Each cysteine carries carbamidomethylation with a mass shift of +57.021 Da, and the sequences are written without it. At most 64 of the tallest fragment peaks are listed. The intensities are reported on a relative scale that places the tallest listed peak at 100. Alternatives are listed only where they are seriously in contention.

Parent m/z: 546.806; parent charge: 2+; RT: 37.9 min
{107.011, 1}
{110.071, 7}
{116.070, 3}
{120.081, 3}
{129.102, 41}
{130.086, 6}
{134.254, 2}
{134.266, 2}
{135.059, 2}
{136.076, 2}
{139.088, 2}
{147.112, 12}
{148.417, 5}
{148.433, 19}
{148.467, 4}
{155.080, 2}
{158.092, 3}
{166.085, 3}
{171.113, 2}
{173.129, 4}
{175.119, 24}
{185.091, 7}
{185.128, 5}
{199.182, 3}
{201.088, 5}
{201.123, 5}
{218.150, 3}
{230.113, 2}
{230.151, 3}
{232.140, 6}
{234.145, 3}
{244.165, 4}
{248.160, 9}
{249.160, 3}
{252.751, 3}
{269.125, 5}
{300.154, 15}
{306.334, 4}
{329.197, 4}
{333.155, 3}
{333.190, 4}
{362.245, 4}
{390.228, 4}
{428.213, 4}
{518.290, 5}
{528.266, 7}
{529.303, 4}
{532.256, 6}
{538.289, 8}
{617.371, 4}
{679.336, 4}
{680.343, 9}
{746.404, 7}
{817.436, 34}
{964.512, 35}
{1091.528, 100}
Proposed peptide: KFAEVQAATK
ID confidence: 0.99
Not ruled out: -
Calculated monoisotopic mass: 1091.5975 Da | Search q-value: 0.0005 | Observed mass: 1091.597 Da
Peak assignments:
- 120.081: immonium F
- 129.102: y1-H2O
- 130.086: y1-NH3
- 147.112: y1
- 230.151: y2-H2O
- 248.160: y2
- 300.154: internal-AEV
- 329.197: b3-H2O
- 390.228: y4
- 428.213: internal-AEVQ
- 518.290: y5
- 538.289: parent-NH3++
- 617.371: y6
- 746.404: y7
- 817.436: y8
- 964.512: y9

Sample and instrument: The sample: organism: Cuerna striata; material: spermatostyles (pooled from several males); extract: SDS-PAGE gel slice, in-gel tryptic digest; fraction: gel slice 3. Digestion protease: trypsin. Instrument: Orbitrap Fusion Lumos.